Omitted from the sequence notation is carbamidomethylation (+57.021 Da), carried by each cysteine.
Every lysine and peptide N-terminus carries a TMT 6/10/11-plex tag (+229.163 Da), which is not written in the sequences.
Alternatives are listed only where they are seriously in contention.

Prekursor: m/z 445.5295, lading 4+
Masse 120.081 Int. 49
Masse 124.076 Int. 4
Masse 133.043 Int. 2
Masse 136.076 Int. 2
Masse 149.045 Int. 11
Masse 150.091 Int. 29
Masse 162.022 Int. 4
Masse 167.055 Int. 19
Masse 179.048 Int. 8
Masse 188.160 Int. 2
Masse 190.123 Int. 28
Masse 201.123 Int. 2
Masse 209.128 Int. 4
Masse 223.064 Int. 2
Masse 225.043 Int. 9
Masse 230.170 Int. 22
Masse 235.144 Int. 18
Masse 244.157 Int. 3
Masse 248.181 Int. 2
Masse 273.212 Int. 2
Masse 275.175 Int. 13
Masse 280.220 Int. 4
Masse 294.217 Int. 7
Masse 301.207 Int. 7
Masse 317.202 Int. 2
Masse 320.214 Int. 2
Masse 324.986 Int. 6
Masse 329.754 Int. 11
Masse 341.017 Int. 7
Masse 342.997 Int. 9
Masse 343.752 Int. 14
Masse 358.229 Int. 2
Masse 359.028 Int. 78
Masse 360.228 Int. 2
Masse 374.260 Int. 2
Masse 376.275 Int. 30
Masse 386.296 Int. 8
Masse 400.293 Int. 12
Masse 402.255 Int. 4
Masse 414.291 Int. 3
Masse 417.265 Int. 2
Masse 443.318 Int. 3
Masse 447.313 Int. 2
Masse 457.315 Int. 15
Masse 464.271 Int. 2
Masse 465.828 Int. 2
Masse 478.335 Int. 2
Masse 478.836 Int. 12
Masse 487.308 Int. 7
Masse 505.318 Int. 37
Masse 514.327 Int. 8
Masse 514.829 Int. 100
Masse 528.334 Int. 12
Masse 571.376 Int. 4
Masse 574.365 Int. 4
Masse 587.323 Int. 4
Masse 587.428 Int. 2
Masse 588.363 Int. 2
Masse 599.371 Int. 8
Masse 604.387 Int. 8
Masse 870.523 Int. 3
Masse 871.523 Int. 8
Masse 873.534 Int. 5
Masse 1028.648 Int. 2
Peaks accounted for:
y1 +K: 376.275
y2 +E: 505.318
y3 +V: 604.387
b1 +K: 587.428
b1^2: 294.217
b2^2 +V: 343.752
b3^2 +I: 400.293
b4^2 +N: 457.315
b5 +D: 1028.648
b5^2: 514.829
b6^2 +F: 588.363
y2-H2O: 487.308
y2-H2O^2: 244.157
Imm-F: 120.081
intact tag: 230.170
Interpretation: KVINDFVEK 0.99
PTMs: only the fixed ones | Theoretical neutral mass: 1778.0911 Da | Precursor mass error: -1.2 ppm | Share of listed intensity explained: 44% | Bond coverage: 8 of 8 | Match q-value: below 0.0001 | Order taken from the database: none

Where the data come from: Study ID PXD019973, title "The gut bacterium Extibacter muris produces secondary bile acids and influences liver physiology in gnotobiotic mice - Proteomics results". Source species: Mus musculus. Conditions of this sample: material: liver. The peptides result from digestion with trypsin. Instrument = Q Exactive HF.